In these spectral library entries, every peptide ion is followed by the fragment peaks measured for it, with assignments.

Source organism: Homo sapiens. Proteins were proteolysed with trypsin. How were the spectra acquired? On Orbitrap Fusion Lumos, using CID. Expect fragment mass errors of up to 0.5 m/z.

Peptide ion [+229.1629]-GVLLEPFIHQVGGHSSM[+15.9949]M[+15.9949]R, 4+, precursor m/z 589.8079
345.4, 3
362.3, 3
371.4, 3
376.3, 7
386.3, 3 b2
399.0, 4
414.3, 3
419.6, 6
420.3, 6
428.1, 4
428.8, 2
433.7, 4
434.7, 2
447.9, 5
457.8, 2
473.4, 4
487.3, 4
488.3, 2
491.4, 5
492.3, 3
493.5, 3
496.6, 2
497.5, 3
498.3, 3
499.4, 20 b3
500.4, 2 b3 13C
512.0, 3
515.2, 2
518.1, 18
521.3, 2
522.3, 3
527.3, 2
530.7, 2
533.3, 14
534.2, 3
539.3, 100 y14+++ or y4-NH3
540.3, 2
552.5, 2
553.3, 2
554.8, 3
556.3, 6 y4
558.0, 4
559.2, 3
559.9, 3
561.4, 7
562.8, 10
565.6, 5
568.7, 6
569.5, 17
570.4, 2
571.3, 3
571.9, 40
572.9, 12
573.9, 59
576.2, 7
577.9, 19
578.7, 9
579.5, 3
581.0, 22
584.0, 4
595.2, 2
597.9, 4
602.1, 2
612.5, 17 b4
613.4, 2 b4 13C
618.3, 3
621.0, 4
630.0, 20 y11++
638.2, 2
639.2, 5
643.3, 5 y5
648.3, 6
654.4, 3
657.5, 3
679.3, 2
682.7, 3
686.4, 11 y12++
687.5, 3
696.6, 4
697.6, 2
707.4, 3
727.9, 2
732.4, 2
740.5, 2
741.5, 49 b5
742.5, 10 b5 13C
753.1, 2
755.6, 2
760.0, 9 y13++
776.6, 11
789.0, 4
799.6, 4
803.4, 2
808.5, 42 y14++
809.4, 4
864.2, 4
872.8, 3
901.5, 2
985.6, 4 b7
1098.7, 3 b8
Match probability: 0.99

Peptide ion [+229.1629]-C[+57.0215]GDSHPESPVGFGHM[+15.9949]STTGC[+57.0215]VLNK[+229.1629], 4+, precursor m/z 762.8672
272.2, 6
360.7, 8
376.3, 21 y1
379.8, 6
393.8, 7 b5++
473.3, 5 y2-NH3
482.6, 14
490.4, 53 y2
491.3, 8 y2 13C
506.9, 18 b7++
541.2, 6
550.5, 16 b8++
556.1, 4
562.3, 62 b3
563.3, 17 b3 13C
565.6, 10
586.4, 4 y3-NH3
603.5, 60 y3
604.4, 19 y3 13C
614.5, 22
643.6, 16
648.5, 8 b10++
649.5, 14 b4
665.2, 7
671.3, 13
677.3, 20
678.4, 4
690.4, 4
698.9, 13
702.6, 18 y4
703.6, 5 y4 13C
704.9, 20
710.9, 6
720.5, 13
724.0, 14
727.1, 5
728.3, 8
730.1, 11
731.3, 13
734.0, 10
735.8, 9
738.2, 10
741.8, 7
742.8, 21
743.5, 7
745.2, 5
746.5, 6
747.2, 100 y11++
749.6, 14
750.3, 5
751.1, 5
752.9, 10
754.1, 16
755.3, 8
774.1, 19
775.7, 4 y12++
777.5, 8
778.7, 5
779.5, 6
783.3, 49 b20+++
784.9, 10
786.2, 84
787.4, 14
795.1, 10
807.0, 14
808.7, 6
816.4, 70 b21+++
824.2, 11
830.1, 71 y21+++
831.5, 6
832.6, 5
834.0, 5
844.6, 6
845.5, 6
847.4, 6
848.0, 11
854.1, 41 b22+++
862.5, 10 y5
878.1, 5
892.1, 20 b23+++
919.6, 21 y6
920.6, 11 y6 13C
943.9, 6
967.5, 5
975.8, 19 y16++
976.6, 4
1019.3, 17 y17++
1020.6, 11 y7
1021.7, 9 y7 13C
1100.6, 5
1121.7, 4 y8
1122.9, 5
1123.7, 6
1128.9, 6
1132.1, 10 y19++
1132.8, 28
1174.6, 4
1208.8, 8 y9
1209.8, 5 y9 13C
1223.9, 6
Match probability: 0.99